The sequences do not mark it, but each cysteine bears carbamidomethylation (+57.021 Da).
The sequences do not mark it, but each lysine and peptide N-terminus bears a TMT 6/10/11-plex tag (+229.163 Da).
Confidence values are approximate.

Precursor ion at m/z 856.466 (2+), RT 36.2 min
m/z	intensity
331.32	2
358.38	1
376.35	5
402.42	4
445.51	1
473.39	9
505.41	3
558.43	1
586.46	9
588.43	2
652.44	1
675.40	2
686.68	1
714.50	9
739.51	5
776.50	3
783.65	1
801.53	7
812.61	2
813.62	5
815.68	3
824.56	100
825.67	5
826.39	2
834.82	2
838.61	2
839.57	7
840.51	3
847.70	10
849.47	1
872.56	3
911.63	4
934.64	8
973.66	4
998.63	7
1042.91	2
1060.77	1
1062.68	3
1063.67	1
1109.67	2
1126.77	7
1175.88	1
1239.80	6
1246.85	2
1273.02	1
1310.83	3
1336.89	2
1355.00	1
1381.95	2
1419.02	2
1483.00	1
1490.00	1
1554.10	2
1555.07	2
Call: TAALQSATSM[+15.9949]EK 99%
Calculated monoisotopic mass: 1710.9228 Da
Backbone bonds with an ion: 11 of 11
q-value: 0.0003
Species: Mus musculus
Order not fixed by the main ion series: none
Peak identities: 331.32 b1, 376.35 y1, 402.42 b2, 473.39 b3, 505.41 y2, 586.46 b4, 652.44 y3, 714.50 b5, 739.51 y4, 801.53 b6, 840.51 y5, 847.70 p-H2O(2+), 872.56 b7, 911.63 y6, 973.66 b8, 998.63 y7, 1126.77 y8, 1239.80 y9, 1310.83 y10, 1336.89 b11

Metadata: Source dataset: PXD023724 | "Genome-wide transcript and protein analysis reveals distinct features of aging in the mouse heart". The analysed material came from Mus musculus. Cross-sectional aging study of hearts from genetically diverse Diversity Outbred mice at 6, 12 and 18 months of age, combining transcriptome and TMT proteome data to find age-related changes and genetic loci modulating them. Ten mice of mixed age and sex were labelled per TMT 10-plex batch, and each batch was fractionated. Experimental condition: strain: Diversity Outbred; material: heart; mixed in run: 10 mice of ages 6, 12 and 18 months, both sexes. Protein digestion was performed with trypsin. Instrument = Orbitrap Fusion; fragmentation = CID. Fragment tolerance: 0.5 m/z.